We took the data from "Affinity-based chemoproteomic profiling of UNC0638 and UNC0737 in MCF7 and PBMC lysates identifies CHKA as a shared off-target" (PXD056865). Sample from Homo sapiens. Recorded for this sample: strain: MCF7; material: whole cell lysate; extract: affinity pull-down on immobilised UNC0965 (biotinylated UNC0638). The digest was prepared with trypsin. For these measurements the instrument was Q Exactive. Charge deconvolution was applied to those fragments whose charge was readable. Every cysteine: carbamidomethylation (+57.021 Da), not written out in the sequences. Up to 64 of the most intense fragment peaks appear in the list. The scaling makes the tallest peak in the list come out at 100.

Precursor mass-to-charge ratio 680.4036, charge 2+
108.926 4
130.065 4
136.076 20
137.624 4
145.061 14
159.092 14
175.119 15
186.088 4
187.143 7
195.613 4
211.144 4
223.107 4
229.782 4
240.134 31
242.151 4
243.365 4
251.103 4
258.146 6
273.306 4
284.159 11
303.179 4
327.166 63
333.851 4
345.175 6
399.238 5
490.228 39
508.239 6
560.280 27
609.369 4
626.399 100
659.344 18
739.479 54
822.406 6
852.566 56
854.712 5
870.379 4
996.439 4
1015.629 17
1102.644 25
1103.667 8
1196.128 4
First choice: [Carbamyl]-TLSYLLPLLQR (prob. 90%)
Monoisotopic mass: 1358.7922 Da | Precursor mass error: +0.3 ppm | Matched intensity: 77% | Cleavages seen: 8 of 10 | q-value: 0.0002 | Protein: Probable ATP-dependent RNA helicase DDX28 (DDX28, Q9NUL7) | Residues: 179-189 | Protein's organism: Homo sapiens | Precursor neutral mass: 1358.793 Da | Residues the ladder does not order: P7-L9
Ion assignments: [(175.119, "y(1)"), (303.179, "y(2)"), (626.399, "y(5)"), (739.479, "y(6)"), (852.566, "y(7)"), (1015.629, "y(8)"), (1102.644, "y(9)"), (145.061, "b(1)"), (258.146, "b(2)"), (345.175, "b(3)"), (508.239, "b(4)"), (399.238, "y(3)-17"), (609.369, "y(5)-17"), (240.134, "b(2)-18"), (327.166, "b(3)-18"), (490.228, "b(4)-18"), (211.144, "LP internal"), (223.107, "SY-28 internal"), (242.151, "LQ internal"), (251.103, "SY internal"), (136.076, "Imm-Y")]